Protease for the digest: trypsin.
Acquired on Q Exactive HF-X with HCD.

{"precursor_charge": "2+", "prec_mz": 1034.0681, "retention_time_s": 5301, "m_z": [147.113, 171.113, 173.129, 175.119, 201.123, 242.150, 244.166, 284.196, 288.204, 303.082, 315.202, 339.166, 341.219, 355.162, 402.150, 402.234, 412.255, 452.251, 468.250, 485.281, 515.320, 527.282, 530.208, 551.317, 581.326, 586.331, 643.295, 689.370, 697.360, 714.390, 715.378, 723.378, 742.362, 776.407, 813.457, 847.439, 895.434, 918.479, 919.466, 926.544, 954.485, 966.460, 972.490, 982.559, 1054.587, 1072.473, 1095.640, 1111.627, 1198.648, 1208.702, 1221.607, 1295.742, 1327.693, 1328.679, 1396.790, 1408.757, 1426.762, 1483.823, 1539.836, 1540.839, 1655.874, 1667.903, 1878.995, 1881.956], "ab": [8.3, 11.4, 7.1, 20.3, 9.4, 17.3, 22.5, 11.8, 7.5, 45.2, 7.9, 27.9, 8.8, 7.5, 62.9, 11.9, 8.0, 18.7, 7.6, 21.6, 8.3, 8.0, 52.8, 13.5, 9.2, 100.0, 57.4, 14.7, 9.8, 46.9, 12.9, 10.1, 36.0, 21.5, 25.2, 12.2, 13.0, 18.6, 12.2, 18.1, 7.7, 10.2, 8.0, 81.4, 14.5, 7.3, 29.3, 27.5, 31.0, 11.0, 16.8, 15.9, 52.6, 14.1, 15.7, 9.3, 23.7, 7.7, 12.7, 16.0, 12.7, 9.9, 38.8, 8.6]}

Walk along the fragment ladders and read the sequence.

Charge 2+ and m/z 1034.0681 put the neutral mass of the precursor at 2066.122 Da.

y series, read from the C-terminus, beginning at water plus a proton (19.018):
y1 147.113: +128.095 = K
y2 244.166: +97.053 = P
y3 315.202: +71.036 = A
y4 402.234: +87.032 = S
y5 515.320: +113.086 = L/I
y? 982.559: +467.239 = a gap, not read here
y? 1095.640: +113.081 = L/I
y? 1295.742: +200.102 = possibly L/I + S, or T + V (order not shown)
y? 1396.790: +101.048 = T
y? 1483.823: +87.033 = S
y? 1540.839: +57.016 = G
y? 1655.874: +115.035 = D
The whole peptide (MH+) lies 411.25 above the last y ion, matching a gap, not read here

b series | from N-terminus | start H+ (1.007):
b2 171.113: +170.106 = possibly A + V, or G + L/I (order not shown)
b3 284.196: +113.083 = L/I
b4 412.255: +128.059 = Q
b5 527.282: +115.027 = D
b? 972.490: +445.208 = a gap, not read here

So far the sequence reads <gap 170.106>LQDGST<gap 200.102>L<gap 467.239>LSAPK, with masses in place of the unread parts. Each L may be isoleucine.

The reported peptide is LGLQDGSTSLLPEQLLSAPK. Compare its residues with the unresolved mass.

The gap of 170.106 is LG, calculated 170.106.
The gap of 200.102 is SL, calculated 200.116.
The gap of 467.239 is PEQL, calculated 467.238.
Total: 2066.126 Da calculated, 2066.122 Da from the precursor.

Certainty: 99%
Interpreted peaks: [(982.559, "y(9)"), (1878.995, "y(18)-H2O"), (1095.640, "y(10)"), (244.166, "y(2)"), (1540.839, "y(15)"), (1295.742, "y(12)"), (1396.790, "y(13)"), (1655.874, "y(16)"), (402.234, "y(4)"), (284.196, "b(3)"), (171.113, "b(2)"), (1208.702, "y(11)"), (581.326, "PEQLL internal"), (147.113, "y(1)"), (515.320, "y(5)"), (527.282, "b(5)"), (972.490, "b(10)"), (412.255, "b(4)"), (315.202, "y(3)"), (954.485, "b(10)-H2O"), (1483.823, "y(14)"), (355.162, "PEQ internal")]